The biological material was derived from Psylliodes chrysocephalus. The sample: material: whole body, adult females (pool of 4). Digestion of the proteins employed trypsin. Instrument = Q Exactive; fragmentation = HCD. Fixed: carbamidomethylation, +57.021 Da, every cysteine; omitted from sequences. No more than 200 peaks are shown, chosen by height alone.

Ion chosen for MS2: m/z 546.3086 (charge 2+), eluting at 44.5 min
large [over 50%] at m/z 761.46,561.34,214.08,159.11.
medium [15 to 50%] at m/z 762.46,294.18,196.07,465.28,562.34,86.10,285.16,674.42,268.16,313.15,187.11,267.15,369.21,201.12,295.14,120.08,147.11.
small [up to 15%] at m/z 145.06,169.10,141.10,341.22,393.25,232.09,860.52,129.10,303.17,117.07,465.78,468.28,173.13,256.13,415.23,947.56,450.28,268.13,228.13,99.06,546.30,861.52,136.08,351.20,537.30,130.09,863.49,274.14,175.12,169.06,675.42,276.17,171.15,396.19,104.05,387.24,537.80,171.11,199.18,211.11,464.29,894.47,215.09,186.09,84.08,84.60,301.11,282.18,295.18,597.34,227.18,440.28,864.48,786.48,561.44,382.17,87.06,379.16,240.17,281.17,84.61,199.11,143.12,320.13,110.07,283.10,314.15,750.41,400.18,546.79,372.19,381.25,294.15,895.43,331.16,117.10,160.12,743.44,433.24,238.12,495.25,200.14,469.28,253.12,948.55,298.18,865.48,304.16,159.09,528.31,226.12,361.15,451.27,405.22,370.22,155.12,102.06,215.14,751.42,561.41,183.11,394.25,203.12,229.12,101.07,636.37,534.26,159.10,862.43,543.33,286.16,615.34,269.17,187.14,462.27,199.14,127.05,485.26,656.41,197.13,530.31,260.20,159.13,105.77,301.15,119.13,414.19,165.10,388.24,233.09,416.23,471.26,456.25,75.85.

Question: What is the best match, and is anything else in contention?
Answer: GSSVSLPAVFK
Match probability: 99%

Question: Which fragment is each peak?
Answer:
761.46 → y7
561.34 → y5
214.08 → b3-H2O
159.11 → SV-CO internal
762.46 → y7 isotope
294.18 → y2
465.28 → y9-H2O++
562.34 → y5 isotope
86.10 → L/I immonium
674.42 → y6
268.16 → PAV internal
313.15 → b4-H2O
187.11 → SV internal
369.21 → SLPA internal
201.12 → SL internal
120.08 → F immonium
147.11 → y1
145.06 → b2
169.10 → PA internal
141.10 → PA-CO internal
393.25 → y3
232.09 → b3
860.52 → y8
129.10 → y1-H2O
303.17 → a4
117.07 → a2
465.78 → y9-H2O++ isotope
173.13 → SL-CO internal
256.13 → SSV-H2O internal
415.23 → PAVF internal
947.56 → y9
861.52 → y8 isotope
537.30 → p-H2O++
130.09 → y1-NH3
274.14 → SSV internal
675.42 → y6 isotope
276.17 → y2-H2O
537.80 → p-H2O++ isotope
171.11 → AV internal
464.29 → y4
215.09 → b3-H2O isotope
84.08 → K-NH3 immonium
282.18 → LPA internal
295.18 → y2 isotope
281.17 → y5++
143.12 → AV-CO internal
314.15 → b4-H2O isotope
400.18 → b5-H2O
381.25 → LPAV internal
331.16 → b4
160.12 → SV-CO internal isotope
743.44 → y7-H2O
298.18 → SLP internal
370.22 → SLPA internal isotope
183.11 → SL-H2O internal
394.25 → y3 isotope
269.17 → PAV internal isotope
127.05 → b2-H2O
233.09 → b3 isotope
416.23 → PAVF internal isotope

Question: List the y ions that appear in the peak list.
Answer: y1, y2, y3, y4, y5, y6, y7, y8 and y9.

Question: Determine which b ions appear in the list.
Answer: b2, b3 and b4.

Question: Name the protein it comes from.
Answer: Large ribosomal subunit protein uL4 C-terminal domain-containing protein (PSYICH_LOCUS5565, A0A9P0CRF0), residues 22 to 32.

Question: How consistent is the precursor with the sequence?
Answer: Calc. m/z 546.3084, error +0.4 ppm.